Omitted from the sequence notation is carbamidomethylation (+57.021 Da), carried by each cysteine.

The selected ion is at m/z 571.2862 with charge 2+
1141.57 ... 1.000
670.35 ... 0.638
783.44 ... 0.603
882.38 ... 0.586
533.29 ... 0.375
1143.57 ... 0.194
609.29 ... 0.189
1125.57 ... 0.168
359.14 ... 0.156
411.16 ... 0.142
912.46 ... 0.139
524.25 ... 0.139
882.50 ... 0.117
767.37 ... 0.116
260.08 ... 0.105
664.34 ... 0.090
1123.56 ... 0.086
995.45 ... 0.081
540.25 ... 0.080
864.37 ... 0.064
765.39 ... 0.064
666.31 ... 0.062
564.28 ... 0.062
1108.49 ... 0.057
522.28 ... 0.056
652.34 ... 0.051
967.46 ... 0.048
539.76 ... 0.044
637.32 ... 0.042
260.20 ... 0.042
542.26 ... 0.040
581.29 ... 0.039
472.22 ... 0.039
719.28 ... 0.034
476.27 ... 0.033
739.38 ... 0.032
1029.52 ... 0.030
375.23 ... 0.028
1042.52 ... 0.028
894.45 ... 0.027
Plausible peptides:
1. [Formyl]-ACVIHGTDLK (confidence 90%)
Modified residues: formylation on the N-terminus
Chemical formula: C48H80N14O16S
Precursor mass error: -1.7 ppm
Explained intensity: 74%
Bonds covered: 9 of 9
Taxon: Mus musculus
Observed mass: 1140.558 Da
Ions assigned: b2 = 260.08, y2 = 260.20, b3 = 359.14, y3 = 375.23, int(HGTD) = 411.16, b4 = 472.22, y4 = 476.27, y5 = 533.29, a5 = 581.29, b5 = 609.29, y6-H2O = 652.34, b6 = 666.31, y6 = 670.35, y7 = 783.44, b8-H2O = 864.37, b8 = 882.38, y8 = 882.50, b9 = 995.45, y9 = 1042.52, parent = 1141.57

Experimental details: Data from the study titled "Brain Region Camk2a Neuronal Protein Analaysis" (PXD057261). Organism of origin: Mus musculus. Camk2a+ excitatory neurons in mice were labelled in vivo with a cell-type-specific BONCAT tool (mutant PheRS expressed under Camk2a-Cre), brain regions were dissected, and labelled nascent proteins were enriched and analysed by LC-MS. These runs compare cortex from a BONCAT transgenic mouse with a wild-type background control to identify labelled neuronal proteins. Experimental condition: extract: BONCAT-labelled protein enrichment (DBCO beads). Proteolytic enzyme: trypsin. The measurements were made on timsTOF Pro.